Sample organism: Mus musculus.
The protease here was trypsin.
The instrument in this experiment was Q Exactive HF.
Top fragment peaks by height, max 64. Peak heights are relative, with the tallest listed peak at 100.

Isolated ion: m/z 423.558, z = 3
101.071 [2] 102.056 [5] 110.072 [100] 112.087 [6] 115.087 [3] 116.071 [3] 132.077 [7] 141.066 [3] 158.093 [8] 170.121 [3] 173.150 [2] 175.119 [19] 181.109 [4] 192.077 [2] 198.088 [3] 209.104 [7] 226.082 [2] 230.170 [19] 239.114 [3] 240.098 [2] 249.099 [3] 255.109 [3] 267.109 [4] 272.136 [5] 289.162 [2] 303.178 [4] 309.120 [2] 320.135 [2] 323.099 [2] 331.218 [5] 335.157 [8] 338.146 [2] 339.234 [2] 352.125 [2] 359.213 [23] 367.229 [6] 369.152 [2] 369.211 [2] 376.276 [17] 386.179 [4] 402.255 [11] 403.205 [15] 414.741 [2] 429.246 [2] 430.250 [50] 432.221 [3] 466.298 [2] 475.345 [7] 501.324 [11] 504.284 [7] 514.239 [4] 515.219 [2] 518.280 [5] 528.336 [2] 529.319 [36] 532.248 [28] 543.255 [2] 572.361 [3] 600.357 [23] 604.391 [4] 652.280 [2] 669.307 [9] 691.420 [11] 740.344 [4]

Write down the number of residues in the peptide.
The peptide has 9 residues.

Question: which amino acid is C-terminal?
R (arginine).

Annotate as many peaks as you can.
[(175.119, "y(1)"), (289.162, "y(2)"), (403.205, "y(3)"), (532.248, "y(4)"), (669.307, "y(5)"), (335.157, "y(5)++"), (740.344, "y(6)"), (359.213, "b(1)"), (430.250, "b(2)"), (529.319, "b(3)"), (600.357, "b(4)"), (369.211, "b(5)++"), (158.093, "y(1)-NH3"), (272.136, "y(2)-NH3"), (386.179, "y(3)-NH3"), (514.239, "y(4)-H2O"), (515.219, "y(4)-NH3"), (652.280, "y(5)-NH3"), (331.218, "a(1)"), (402.255, "a(2)"), (501.324, "a(3)"), (572.361, "a(4)"), (181.109, "int(AH-CO)"), (209.104, "int(AH)"), (239.114, "int(HE-CO)"), (249.099, "int(HE-H2O)"), (267.109, "int(HE)"), (320.135, "int(AHE-H2O)"), (338.146, "int(AHE)"), (102.056, "E immonium"), (110.072, "H immonium"), (112.087, "R-NH3 immonium"), (230.170, "cleaved tag")]

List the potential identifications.
(tmt)-EAVAHENNR
P(correct): 99%
Alternatives: nothing close

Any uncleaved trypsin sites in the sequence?
No missed cleavages.

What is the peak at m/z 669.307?
The annotation at m/z 669.307 is y(5), which stands for the last 5 residues (HENNR), charge 1+.

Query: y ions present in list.
y1, y2, y3, y4, y5 and y6.